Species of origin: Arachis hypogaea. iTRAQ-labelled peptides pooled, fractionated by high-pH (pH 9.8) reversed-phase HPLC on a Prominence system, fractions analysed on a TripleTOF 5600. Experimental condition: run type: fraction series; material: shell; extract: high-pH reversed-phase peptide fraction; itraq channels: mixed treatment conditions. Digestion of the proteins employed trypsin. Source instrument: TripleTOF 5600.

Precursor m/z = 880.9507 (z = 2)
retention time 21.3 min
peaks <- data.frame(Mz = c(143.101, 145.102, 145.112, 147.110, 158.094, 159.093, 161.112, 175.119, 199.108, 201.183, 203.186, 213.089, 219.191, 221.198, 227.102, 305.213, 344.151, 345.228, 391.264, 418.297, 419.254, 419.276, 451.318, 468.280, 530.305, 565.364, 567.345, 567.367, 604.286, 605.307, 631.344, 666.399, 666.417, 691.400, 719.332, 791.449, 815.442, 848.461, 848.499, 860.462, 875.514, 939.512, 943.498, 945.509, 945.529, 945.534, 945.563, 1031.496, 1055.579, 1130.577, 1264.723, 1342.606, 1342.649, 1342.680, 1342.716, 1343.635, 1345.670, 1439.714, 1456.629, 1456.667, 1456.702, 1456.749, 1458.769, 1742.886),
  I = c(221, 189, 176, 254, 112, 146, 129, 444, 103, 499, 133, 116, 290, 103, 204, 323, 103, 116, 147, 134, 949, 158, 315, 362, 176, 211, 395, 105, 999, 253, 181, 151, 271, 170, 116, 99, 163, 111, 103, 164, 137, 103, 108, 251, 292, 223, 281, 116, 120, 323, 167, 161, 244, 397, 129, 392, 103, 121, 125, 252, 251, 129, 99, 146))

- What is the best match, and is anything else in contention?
  (+304.21)-NPDVVNVDGWADR (secure)

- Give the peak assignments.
  y1-NH3 158.094, immonium W 159.093, y1 175.119, cleaved tag 305.213, y3-NH3 344.151, a1 391.264, b1 419.254, y5 604.286, b3 631.344, b6 943.498, y9 1031.496, y10 1130.577, y12 1342.649

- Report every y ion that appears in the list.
  y1, y5, y9, y10 and y12.